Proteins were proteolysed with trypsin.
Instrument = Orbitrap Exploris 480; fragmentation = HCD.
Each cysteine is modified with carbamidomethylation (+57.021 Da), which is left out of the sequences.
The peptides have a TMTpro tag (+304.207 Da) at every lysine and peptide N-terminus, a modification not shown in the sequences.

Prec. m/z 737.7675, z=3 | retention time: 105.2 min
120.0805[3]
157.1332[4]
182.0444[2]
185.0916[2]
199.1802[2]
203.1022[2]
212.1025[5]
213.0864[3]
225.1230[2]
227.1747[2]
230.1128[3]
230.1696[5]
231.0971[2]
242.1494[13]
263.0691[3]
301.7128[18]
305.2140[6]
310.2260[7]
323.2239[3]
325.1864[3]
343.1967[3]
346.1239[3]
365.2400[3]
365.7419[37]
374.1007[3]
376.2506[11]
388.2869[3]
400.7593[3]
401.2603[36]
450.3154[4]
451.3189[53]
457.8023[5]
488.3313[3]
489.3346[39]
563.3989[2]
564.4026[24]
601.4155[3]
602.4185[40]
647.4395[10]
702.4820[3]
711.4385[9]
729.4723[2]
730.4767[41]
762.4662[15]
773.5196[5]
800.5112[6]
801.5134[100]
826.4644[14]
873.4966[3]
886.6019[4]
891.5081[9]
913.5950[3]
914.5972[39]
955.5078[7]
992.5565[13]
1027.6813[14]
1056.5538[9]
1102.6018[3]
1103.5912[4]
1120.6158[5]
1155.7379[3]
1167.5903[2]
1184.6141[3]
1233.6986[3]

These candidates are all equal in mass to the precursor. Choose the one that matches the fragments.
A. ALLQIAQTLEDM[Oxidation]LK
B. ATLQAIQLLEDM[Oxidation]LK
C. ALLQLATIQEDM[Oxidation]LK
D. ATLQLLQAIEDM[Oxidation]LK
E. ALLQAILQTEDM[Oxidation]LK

E, that is, ALLQAILQTEDM[Oxidation]LK. Matched b and y ions by option: 10 for A, 6 for B, 10 for C, 6 for D and 15 for E.

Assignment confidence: 99%
Annotated peaks: b(5) at 801.5134, y(1) at 451.3189, b(4) at 730.4767, b(3) at 602.4185, b(2) at 489.3346, b(6) at 914.5972, y(2) at 564.4026, y(4)-CH4SO at 762.4662, b(7) at 1027.6813, y(4) at 826.4644, int LQ at 242.1494, y(6)-CH4SO at 992.5565, b(1) at 376.2506, y(3)-CH4SO at 647.4395, y(6) at 1056.5538, y(5)-CH4SO at 891.5081, y(3) at 711.4385, y(5) at 955.5078, tag ion at 305.2140, int QT-H2O at 212.1025, a(5) at 773.5196, y(7)-CH4SO at 1120.6158, a(6) at 886.6019, int TE-H2O at 213.0864, int DM[Oxidation] at 263.0691, y(8)-CH4SO at 1233.6986, int LQT-H2O at 325.1864, int LQT at 343.1967, a(4) at 702.4820, y(7) at 1184.6141, int TED at 346.1239, b(8) at 1155.7379, int QT at 230.1128, int LL-CO at 199.1802, y(7)-NH3 at 1167.5903, int TE-CO at 203.1022, int LL at 227.1747, int TE at 231.0971